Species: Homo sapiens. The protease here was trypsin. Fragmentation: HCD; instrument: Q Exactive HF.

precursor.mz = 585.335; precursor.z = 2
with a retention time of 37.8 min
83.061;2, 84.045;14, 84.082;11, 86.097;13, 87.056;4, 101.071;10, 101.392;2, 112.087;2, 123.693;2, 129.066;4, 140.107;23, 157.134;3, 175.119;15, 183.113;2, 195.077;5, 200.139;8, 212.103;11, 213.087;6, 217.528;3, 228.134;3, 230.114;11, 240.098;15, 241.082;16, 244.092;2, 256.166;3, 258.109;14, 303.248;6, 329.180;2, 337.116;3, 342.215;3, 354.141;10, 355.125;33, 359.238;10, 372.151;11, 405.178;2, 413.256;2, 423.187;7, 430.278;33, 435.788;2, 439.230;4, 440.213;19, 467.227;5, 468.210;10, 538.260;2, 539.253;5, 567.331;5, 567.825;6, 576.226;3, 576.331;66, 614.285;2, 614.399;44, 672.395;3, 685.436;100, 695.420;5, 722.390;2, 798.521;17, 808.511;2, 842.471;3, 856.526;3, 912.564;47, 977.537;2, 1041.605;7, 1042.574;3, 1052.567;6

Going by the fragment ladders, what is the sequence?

Charge 2+ and m/z 585.335 put the neutral mass of the precursor at 1168.655 Da.

y series, C-terminal residue first, counted from water plus a proton (19.018):
y1 175.119: +156.101 = R
y(n) 359.238: +184.119 = perhaps A + L/I (order unknown)
y(n) 430.278: +71.040 = A
y(n) 614.399: +184.121 = perhaps A + L/I (order unknown)
y(n) 685.436: +71.037 = A
y(n) 798.521: +113.085 = L/I
y(n) 912.564: +114.043 = N
y(n) 1041.605: +129.041 = E
Difference between MH+ and the last y ion: 128.06 = Q

b series from the N-terminal end, starting value H+ (1.007):
b2 258.109: +257.102 = perhaps A + W, or E + Q (order unknown)
b3 372.151: +114.042 = N

Sequence with mass gaps: QENLA<gap 184.121>A<gap 184.119>R. L stands for leucine or isoleucine, which have the same mass.

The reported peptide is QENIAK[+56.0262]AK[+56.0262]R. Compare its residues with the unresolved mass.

K[+56.0262] accounts for the 184.121 gap (calc. 184.121).
K[+56.0262] accounts for the 184.119 gap (calc. 184.121).
Its calculated mass is 1168.656 Da, and the precursor gives 1168.655.

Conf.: 90%
Labelled peaks: 685.436 y5, 576.331 precursor-18^2, 912.564 y7, 614.399 y4, 430.278 y3, 355.125 b3-17, 798.521 y6, 241.082 b2-17, 175.119 y1, 240.098 b2-18, 258.109 b2, 84.045 E-18 immonium, 86.097 L/I immonium, 230.114 a2, 372.151 b3, 468.210 b4-17, 101.071 a1, 354.141 b3-18, 359.238 y2, 200.139 int. NI-28, 1041.605 y8, 467.227 b4-18, 87.056 N immonium, 342.215 y2-17, 256.166 int. AK[+56.0262], 228.134 int. NI, 977.537 b8-18, 413.256 y3-17, 538.260 b5-18, 722.390 b6-18, 112.087 R-17 immonium, 244.092 int. EN